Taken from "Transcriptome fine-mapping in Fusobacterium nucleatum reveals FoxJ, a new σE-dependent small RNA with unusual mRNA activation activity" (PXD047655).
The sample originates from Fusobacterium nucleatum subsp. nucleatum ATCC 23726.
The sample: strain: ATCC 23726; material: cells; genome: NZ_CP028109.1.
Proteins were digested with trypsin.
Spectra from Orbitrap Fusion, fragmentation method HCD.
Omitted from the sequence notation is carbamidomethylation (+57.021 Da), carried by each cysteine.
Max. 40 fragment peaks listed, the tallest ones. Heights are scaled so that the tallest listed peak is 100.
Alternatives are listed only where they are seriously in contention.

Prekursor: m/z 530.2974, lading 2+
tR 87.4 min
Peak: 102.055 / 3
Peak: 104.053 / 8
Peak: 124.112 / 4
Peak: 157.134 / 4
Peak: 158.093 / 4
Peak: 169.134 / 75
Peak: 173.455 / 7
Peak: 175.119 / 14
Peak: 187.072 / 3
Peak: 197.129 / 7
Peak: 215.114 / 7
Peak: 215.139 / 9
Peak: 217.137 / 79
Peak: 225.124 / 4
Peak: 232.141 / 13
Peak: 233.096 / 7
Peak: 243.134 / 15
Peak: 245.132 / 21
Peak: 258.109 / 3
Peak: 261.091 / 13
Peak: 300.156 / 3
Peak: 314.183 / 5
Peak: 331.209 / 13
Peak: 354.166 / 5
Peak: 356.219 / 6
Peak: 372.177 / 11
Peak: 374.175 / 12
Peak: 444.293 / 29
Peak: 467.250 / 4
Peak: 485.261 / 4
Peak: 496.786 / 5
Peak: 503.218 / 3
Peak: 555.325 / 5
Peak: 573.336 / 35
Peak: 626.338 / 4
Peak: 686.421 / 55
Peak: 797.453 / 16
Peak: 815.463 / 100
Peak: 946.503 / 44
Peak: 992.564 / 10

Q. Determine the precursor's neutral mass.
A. Take the m/z, subtract 1.00728, multiply what remains by 2, and you get 1058.580 Da.

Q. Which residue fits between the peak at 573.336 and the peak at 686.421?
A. The match is leucine or isoleucine (L/I): gap 113.085, residue mass 113.084.

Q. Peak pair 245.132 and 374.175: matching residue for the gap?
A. Delta = 129.043; match: glutamate (E) (residue mass 129.043).

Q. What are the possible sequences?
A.
#1 IMELELVGR - 0.99

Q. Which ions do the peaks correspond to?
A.
  102.06 Imm-E
  104.05 Imm-M
  158.09 y1-17
  175.12 y1
  215.11 y2-17
  215.14 internal EL-28
  217.14 a2
  225.12 internal EL-18
  232.14 y2
  233.10 internal ME-28
  243.13 internal EL
  245.13 b2
  261.09 internal ME
  314.18 y3-17
  331.21 y3
  354.17 internal ELE-18
  356.22 internal LEL
  372.18 internal ELE
  374.18 b3
  444.29 y4
  485.26 internal ELEL
  503.22 internal MELE
  555.33 y5-18
  573.34 y5
  686.42 y6
  797.45 y7-18
  815.46 y7
  946.50 y8

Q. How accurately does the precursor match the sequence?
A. Using the theoretical m/z of 530.2970, one obtains an error of +0.8 ppm.

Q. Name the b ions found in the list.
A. b2 and b3.

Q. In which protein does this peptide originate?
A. Polyribonucleotide nucleotidyltransferase (pnp, D5RFI6), residues 6 to 14.

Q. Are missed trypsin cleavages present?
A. Count: 0.